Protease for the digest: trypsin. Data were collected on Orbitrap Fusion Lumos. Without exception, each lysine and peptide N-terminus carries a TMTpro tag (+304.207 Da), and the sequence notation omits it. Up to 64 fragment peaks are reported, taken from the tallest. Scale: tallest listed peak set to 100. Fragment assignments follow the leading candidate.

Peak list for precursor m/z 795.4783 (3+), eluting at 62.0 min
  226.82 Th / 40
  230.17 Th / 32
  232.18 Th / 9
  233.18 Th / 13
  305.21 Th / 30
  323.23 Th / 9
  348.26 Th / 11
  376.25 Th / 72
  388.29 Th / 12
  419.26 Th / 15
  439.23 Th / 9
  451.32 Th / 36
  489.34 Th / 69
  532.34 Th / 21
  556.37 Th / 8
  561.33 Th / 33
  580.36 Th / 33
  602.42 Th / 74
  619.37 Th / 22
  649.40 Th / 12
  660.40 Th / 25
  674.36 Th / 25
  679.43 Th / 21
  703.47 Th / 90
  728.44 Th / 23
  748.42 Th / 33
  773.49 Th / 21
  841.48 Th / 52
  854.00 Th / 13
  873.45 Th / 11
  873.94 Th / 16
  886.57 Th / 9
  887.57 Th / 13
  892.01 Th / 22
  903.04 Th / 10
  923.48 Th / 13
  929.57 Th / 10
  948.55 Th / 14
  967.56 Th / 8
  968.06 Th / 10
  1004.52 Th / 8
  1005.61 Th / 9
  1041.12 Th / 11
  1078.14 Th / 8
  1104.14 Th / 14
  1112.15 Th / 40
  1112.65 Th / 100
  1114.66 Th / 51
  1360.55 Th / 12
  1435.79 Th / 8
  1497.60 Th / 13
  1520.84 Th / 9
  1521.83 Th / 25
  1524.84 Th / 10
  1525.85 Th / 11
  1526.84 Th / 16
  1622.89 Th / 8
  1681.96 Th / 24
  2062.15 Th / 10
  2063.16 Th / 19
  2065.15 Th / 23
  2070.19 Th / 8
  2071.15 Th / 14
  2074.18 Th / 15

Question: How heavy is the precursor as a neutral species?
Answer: The m/z less the proton mass (1.00728), all multiplied by 3, is 2383.413 Da.

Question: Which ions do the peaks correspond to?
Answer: 451.32 [y1+ +K] | 580.36 [y2+ +E] | 679.43 [y3+ +V] | 556.37 [y4++ +K] | 649.40 [y6++ +GE] | 728.44 [y8++ +GT] | 1681.96 [y10+ +PE] | 841.48 [y10++] | 892.01 [y11++ +T] | 948.55 [y12++ +L] | 376.25 [b1+ +A] | 489.34 [b2+ +L] | 602.42 [b3+ +L] | 703.47 [b4+ +T] | 929.57 [b6+ +PE] | 903.04 [b12++] | 967.56 [b13++ +E] | 348.26 [a1+] | 619.37 [int. GEK] | 305.21 [cleaved tag] | 968.06 [b13++ isotope]

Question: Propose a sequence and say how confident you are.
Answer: ALLTPEGTGEKVEK
Chance of being right: 0.99